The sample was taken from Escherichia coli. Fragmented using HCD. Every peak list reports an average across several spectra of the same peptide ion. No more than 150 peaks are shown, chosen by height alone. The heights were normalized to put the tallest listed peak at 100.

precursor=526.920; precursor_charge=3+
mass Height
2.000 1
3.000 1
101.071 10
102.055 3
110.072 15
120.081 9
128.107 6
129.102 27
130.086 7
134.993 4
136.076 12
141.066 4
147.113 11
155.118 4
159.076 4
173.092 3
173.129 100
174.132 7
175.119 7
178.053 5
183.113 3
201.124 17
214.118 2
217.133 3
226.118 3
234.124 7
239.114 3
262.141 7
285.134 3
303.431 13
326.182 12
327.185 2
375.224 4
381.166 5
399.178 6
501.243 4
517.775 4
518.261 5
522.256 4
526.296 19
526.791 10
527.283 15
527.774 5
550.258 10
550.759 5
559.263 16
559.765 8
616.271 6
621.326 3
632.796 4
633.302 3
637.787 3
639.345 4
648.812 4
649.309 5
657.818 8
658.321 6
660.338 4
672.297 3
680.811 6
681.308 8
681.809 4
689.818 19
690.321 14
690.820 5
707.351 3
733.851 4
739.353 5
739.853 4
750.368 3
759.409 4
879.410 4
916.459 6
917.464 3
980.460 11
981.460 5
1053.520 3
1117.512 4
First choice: TVNFHTEEVM[Oxidation]LDK
Assignment confidence: 0.99
Other contenders: -
Intensity explained: 66%
Stretches of unproven order: none
Peak assignments: 102.06: Imm-E; 110.07: Imm-H; 120.08: Imm-F; 129.10: y1-H2O+; 130.09: y1-NH3+; 147.11: y1+; 173.13: a2+; 174.13: a2+ iso1; 183.11: b2-H2O+; 201.12: b2+; 214.12: internal VN; 239.11: internal HT; 262.14: y2+; 285.13: internal FH; 375.22: y3+; 399.18: internal NFH; 522.26: y4+; 550.26: y9-H2O++; 550.76: y9-H2O++ iso1; 559.26: y9++; 559.77: y9++ iso1; 621.33: y5+; 632.80: y10++; 633.30: y10++ iso1; 657.82: y11-CH4SO++; 658.32: y11-CH4SO++ iso1; 680.81: y11-H2O++; 681.31: y11-NH3++; 681.81: y11-NH3++ iso1; 689.82: y11++; 690.32: y11++ iso1; 690.82: y11++ iso2; 707.35: y12-CH4SO++; 739.35: y12++; 739.85: y12++ iso1; 750.37: y6+; 879.41: y7+; 916.46: y8-CH4SO+; 917.46: y8-CH4SO+ iso1; 980.46: y8+; 981.46: y8+ iso1; 1053.52: y9-CH4SO+; 1117.51: y9+